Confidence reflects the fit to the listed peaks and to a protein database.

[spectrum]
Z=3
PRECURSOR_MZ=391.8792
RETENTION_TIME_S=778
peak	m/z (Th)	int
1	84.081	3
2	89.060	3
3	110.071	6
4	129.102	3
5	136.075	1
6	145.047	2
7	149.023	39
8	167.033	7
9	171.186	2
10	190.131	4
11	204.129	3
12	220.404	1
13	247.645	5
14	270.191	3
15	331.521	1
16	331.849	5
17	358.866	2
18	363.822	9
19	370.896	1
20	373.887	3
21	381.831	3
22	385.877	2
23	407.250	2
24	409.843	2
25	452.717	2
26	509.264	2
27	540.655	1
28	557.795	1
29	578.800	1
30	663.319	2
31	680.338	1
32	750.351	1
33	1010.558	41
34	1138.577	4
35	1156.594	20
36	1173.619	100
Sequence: RIHSGERRY (0.90)
Modifications: none; Chemical formula: C49H80N20O14; Precursor mass error: -0.4 ppm; Share of listed intensity explained: 45%; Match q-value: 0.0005; Precursor neutral mass: 1172.616 Da; Order taken from the database: G5-E6, R7-Y9
Fragment ions:
- y7²⁺, 452.717
- y8²⁺, 509.264
- b2, 270.191
- b3, 407.250
- b3²⁺, 204.129
- b4²⁺, 247.645
- b6, 680.338
- y6-NH3, 750.351
- b6-NH3, 663.319
- prec-H2O³⁺, 385.877
- prec, 1173.619
- imm H, 110.071
- imm Y, 136.075

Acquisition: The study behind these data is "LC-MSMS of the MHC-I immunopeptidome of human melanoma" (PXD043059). The analysed material came from Homo sapiens. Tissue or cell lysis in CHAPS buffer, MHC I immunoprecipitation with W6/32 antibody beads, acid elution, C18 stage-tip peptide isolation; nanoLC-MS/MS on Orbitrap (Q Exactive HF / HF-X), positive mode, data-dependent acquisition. Recorded for this sample: extract: MHC class I immunoprecipitated peptides. No enzymatic digestion preceded the measurement of these peptides.